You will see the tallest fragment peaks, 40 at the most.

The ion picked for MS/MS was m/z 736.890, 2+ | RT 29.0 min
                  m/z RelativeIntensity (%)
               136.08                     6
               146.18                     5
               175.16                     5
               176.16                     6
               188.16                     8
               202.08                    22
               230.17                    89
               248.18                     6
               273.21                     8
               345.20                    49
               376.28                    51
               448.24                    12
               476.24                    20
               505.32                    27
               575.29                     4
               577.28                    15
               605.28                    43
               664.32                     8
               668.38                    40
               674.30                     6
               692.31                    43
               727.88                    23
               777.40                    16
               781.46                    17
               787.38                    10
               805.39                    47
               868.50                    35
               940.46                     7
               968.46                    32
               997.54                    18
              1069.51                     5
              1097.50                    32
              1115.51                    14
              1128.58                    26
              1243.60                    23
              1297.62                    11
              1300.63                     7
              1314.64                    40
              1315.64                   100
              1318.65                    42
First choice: [+229.1629]-DMESLYEK[+229.1629] (secure, 99%)
Elemental formula: C59[13C]8H107N11[15N]2O21S
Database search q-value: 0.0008
Neutral mass: 1471.765 Da
Peaks accounted for:
* 136.08 = immonium Y
* 230.17 = tag ion
* 345.20 = b1+
* 376.28 = y1+
* 448.24 = a2+
* 476.24 = b2+
* 505.32 = y2+
* 577.28 = a3+
* 605.28 = b3+
* 664.32 = a4+
* 668.38 = y3+
* 674.30 = b4-H2O+
* 692.31 = b4+
* 727.88 = parent-H2O++
* 777.40 = a5+
* 781.46 = y4+
* 787.38 = b5-H2O+
* 805.39 = b5+
* 868.50 = y5+
* 940.46 = a6+
* 968.46 = b6+
* 997.54 = y6+
* 1069.51 = a7+
* 1097.50 = b7+
* 1128.58 = y7+

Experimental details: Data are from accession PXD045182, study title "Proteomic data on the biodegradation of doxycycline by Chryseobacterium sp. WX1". Organism: Chryseobacterium sp. P567. Conditions of this sample: strain: WX1; material: cells; time: 24 h; medium: doxycycline degradation medium. Protease for the digest: trypsin. Recorded with HCD fragmentation (instrument: Orbitrap Exploris 480).